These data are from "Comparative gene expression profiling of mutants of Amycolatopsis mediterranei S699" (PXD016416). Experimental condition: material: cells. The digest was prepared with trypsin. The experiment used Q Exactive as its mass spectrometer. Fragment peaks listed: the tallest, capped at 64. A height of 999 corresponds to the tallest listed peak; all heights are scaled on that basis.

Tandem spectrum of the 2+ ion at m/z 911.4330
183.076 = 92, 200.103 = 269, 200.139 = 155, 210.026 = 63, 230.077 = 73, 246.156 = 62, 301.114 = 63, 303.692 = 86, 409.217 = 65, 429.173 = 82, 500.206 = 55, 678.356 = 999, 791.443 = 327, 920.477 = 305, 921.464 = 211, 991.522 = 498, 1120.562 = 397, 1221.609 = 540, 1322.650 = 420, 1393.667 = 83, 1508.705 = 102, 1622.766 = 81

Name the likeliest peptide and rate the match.
AQNDATTEAELPTAYAR
Match confidence: confident

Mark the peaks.
183.08 b2-17 | 200.10 b2 | 230.08 int ND | 246.16 y2 | 301.11 int NDA | 409.22 y3 | 429.17 b4 | 500.21 b5 | 678.36 y6 | 791.44 y7 | 920.48 y8 | 991.52 y9 | 1120.56 y10 | 1221.61 y11 | 1322.65 y12 | 1508.71 y14 | 1622.77 y15